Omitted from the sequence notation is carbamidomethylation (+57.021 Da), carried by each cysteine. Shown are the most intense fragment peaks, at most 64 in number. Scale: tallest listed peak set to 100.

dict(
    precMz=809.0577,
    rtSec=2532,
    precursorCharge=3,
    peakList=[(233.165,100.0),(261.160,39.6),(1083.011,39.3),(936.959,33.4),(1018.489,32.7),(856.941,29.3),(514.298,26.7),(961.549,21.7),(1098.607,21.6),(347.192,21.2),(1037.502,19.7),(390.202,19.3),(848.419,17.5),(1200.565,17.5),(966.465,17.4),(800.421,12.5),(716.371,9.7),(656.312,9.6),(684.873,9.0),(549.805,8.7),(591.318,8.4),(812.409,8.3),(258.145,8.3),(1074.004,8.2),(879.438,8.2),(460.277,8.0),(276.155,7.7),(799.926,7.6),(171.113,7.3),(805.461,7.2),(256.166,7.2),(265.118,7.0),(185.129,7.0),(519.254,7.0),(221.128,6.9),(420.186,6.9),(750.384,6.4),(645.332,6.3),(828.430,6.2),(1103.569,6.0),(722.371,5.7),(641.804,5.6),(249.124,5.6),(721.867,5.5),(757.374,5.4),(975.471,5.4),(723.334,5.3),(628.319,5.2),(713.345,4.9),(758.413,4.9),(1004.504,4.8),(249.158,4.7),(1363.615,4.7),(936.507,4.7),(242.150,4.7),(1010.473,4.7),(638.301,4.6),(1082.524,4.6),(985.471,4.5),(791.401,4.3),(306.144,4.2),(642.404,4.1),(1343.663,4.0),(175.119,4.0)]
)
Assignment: FIEYCGGVRPNQGVGAEMIAEK (near certain)
PTMs: only the fixed ones; Elemental formula: C105H165N29O33S2; Theoretical neutral mass: 2424.1566 Da; Error: -2.2 ppm; Protein match: 3-ketoacyl-CoA thiolase (Thiolase I, acetyl-CoA transferase), in complex with FadB (fadA, Q0REJ4); Organism: Frankia alni; Order not shown by the fragments: F1-I2, P10-Q12, G13-V14, A16-E17, E21-K22
Peaks accounted for: int(IA) at 185.13, a(2) at 233.17, y(2)-H2O at 258.15, b(2) at 261.16, y(2) at 276.16, y(3) at 347.19, b(3) at 390.20, y(4) at 460.28, y(5) at 591.32, b(11)-H2O^2+ at 638.30, y(14)^2+ at 750.38, y(7) at 791.40, y(15)^2+ at 799.93, y(15)^2+ isotope at 800.42, y(16)^2+ at 828.43, y(8) at 848.42, y(17)^2+ at 856.94, y(18)^2+ at 936.96, y(10) at 1004.50, y(19)^2+ at 1018.49, y(20)-H2O^2+ at 1074.00, y(20)^2+ at 1083.01, y(13) at 1343.66

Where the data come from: In terms of species, the sample is from Frankia alni ACN14a. The sample: strain: ACN14a. Protein digestion was performed with trypsin. MS used: Q Exactive.